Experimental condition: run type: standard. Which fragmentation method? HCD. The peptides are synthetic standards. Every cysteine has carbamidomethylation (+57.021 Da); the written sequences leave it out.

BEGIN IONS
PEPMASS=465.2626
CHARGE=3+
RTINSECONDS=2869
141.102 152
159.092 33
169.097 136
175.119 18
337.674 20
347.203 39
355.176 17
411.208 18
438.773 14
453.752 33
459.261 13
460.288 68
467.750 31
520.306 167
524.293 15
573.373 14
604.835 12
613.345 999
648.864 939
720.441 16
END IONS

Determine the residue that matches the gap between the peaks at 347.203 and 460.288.
Delta = 113.085; match: leucine or isoleucine (L/I) (residue mass 113.084).

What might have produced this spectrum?
PAWYRFLLTAR
Match confidence: 99%

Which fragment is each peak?
y1	175.119
y3	347.203
y4	460.288
y5	573.373
y6	720.441
y7^2+	438.773
y8^2+	520.306
y9^2+	613.345
y10^2+	648.864
b2	169.097
b3	355.176
b5^2+	337.674
b6^2+	411.208
b7^2+	467.750
b8^2+	524.293
y9-NH3^2+	604.835
a2	141.102
precursor-H2O^3+	459.261
immonium W	159.092

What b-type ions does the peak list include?
b2, b3, b5, b6, b7 and b8.

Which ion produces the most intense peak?
m/z 613.345 is assigned as y9^2+, that is, the last 9 residues (WYRFLLTAR), charge 2+.